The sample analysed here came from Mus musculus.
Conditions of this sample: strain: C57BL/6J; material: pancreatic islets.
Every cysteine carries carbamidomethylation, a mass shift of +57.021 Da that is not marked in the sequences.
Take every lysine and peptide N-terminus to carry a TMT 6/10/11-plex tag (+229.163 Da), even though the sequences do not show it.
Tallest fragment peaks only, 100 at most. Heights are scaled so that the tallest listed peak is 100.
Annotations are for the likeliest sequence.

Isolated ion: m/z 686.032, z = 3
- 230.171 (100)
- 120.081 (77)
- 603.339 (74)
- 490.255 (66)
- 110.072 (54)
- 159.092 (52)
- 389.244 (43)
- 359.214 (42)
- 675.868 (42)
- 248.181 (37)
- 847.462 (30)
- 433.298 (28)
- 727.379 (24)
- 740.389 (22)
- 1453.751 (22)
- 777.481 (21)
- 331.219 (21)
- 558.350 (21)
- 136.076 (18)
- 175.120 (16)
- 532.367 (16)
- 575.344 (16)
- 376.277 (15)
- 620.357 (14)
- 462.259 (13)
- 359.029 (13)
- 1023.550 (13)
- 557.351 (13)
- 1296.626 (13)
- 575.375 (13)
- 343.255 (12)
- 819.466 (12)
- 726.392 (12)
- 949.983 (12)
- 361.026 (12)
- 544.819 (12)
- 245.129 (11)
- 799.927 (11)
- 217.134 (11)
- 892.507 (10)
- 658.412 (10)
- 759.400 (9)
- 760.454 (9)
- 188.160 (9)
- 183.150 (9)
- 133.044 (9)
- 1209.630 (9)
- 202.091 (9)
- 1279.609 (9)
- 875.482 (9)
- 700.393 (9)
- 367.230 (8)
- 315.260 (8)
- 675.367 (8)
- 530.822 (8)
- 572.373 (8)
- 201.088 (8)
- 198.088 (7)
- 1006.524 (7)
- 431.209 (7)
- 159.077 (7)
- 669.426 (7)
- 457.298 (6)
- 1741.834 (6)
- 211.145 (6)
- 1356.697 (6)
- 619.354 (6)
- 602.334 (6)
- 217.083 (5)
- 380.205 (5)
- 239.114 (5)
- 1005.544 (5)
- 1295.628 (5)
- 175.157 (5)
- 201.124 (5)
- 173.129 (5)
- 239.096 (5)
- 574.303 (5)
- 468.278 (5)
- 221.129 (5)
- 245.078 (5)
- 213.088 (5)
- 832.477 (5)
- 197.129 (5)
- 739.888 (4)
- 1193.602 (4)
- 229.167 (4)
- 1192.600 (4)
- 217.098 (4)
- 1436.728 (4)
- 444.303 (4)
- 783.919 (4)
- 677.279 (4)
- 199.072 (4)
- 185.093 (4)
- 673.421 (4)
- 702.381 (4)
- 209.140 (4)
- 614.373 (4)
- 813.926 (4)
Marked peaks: 175.120 (y(1) +R); 777.481 (y(5)); 389.244 (y(5) 2+); 892.507 (y(6) +N(deam)); 1023.550 (y(7) +M); 1209.630 (y(8) +W); 1356.697 (y(9) +F); 1453.751 (y(10) +P); 727.379 (y(10) 2+); 783.919 (y(11) 2+ +L); 359.214 (b(1) +E); 490.255 (b(2) +M); 603.339 (b(3) +L); 700.393 (b(4) +P); 847.462 (b(5) +F); 1279.609 (b(8) +WMN(deam)); 572.373 (y(3)-NH3); 673.421 (y(4)-NH3); 760.454 (y(5)-NH3); 875.482 (y(6)-NH3); 1005.544 (y(7)-H2O); 1006.524 (y(7)-NH3); 1192.600 (y(8)-NH3); 1436.728 (y(10)-NH3); 331.219 (a(1)); 462.259 (a(2)); 575.344 (a(3)); 819.466 (a(5)); 159.077 (TG internal); 183.150 (LP-CO internal); 211.145 (LP internal); 217.134 (ML-CO internal); 245.129 (ML internal); 431.209 (PFW internal); 677.279 (PFWMN(deam) internal); 120.081 (immonium F); 159.092 (immonium W); 230.171 (cleaved tag); 1193.602 (y(8)-NH3 M+1)
Ranked matches:
* EMLPFWMN(deam)STGKR (99%)
Calculated monoisotopic mass: 2055.0687 Da
From protein: Glycerophosphocholine cholinephosphodiesterase ENPP6 (Enpp6, Q8BGN3)
Observed mass: 2055.074 Da